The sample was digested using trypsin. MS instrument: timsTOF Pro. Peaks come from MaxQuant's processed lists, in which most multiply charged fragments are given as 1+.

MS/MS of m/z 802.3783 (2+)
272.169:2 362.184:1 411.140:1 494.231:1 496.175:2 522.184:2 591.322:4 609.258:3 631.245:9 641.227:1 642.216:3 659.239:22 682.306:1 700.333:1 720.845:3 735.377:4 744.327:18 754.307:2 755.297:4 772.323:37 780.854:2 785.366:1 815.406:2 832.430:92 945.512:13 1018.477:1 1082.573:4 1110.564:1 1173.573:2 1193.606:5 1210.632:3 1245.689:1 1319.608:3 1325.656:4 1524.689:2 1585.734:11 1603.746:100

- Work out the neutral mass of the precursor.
  1602.742 Da [(m/z − 1.00728) × 2].

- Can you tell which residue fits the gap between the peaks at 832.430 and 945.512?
  Gap of 113.082 observed, consistent with residue mass 113.084 for leucine or isoleucine (L/I).

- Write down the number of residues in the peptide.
  The peptide is 14 residues long.

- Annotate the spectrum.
  591.322 = y(5) | 735.377 = y(7) +GS | 832.430 = y(8) +P | 945.512 = y(9) +I | 1082.573 = y(10) +H | 1210.632 = y(11) +Q | 1325.656 = y(12) +D | 720.845 = y(13)^2 +N(+0.98) | 522.184 = b(4) | 659.239 = b(5) +H | 772.323 = b(6) +I | 815.406 = y(8)-17 | 1193.606 = y(11)-17 | 641.227 = b(5)-18 | 642.216 = b(5)-17 | 754.307 = b(6)-18 | 755.297 = b(6)-17 | 631.245 = a(5) | 744.327 = a(6) | 1603.746 = precursor | 496.175 = internal-N(+0.98)DQH

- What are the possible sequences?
  - YN(+0.98)DQHIPGSPFTAR (confidence 99%)